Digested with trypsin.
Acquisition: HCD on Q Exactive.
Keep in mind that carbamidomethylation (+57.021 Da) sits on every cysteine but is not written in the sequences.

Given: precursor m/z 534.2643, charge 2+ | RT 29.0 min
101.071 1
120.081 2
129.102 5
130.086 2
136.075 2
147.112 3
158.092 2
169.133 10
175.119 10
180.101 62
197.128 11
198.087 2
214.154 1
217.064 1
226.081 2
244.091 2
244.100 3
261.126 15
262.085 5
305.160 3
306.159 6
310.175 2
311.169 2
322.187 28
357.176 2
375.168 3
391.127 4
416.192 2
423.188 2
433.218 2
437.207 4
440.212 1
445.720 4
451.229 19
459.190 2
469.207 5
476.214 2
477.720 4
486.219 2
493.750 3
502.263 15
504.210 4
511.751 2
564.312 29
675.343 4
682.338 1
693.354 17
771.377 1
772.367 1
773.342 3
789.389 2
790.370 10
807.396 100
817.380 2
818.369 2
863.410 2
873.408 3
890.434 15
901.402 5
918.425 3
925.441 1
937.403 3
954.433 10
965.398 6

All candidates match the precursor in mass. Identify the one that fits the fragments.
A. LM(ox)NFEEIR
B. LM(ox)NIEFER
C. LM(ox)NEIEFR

C
How many b and y ions match? 7 for A, 8 for B and 11 for C.

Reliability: 99%
Assignments: 175.12: y1; 322.19: y2; 451.23: y3; 564.31: y4; 693.35: y5; 807.40: y6; 954.43: y7; 477.72: y7++; 261.13: b2; 375.17: b3; 504.21: b4; 158.09: y1-NH3; 305.16: y2-NH3; 433.22: y3-H2O; 675.34: y5-H2O; 789.39: y6-H2O; 790.37: y6-NH3; 890.43: y7-CH4SO; 937.40: y7-NH3; 445.72: y7-CH4SO++; 469.21: y7-NH3++; 197.13: b2-CH4SO; 311.17: b3-CH4SO; 440.21: b4-CH4SO; 682.34: b6-CH4SO; 476.21: a4; 502.26: precursor-CH4SO++; 226.08: NE-H2O internal; 244.09: NE internal; 262.09: M(ox)N internal; 357.18: NEI internal; 391.13: M(ox)NE internal; 486.22: NEIE internal; 120.08: immonium F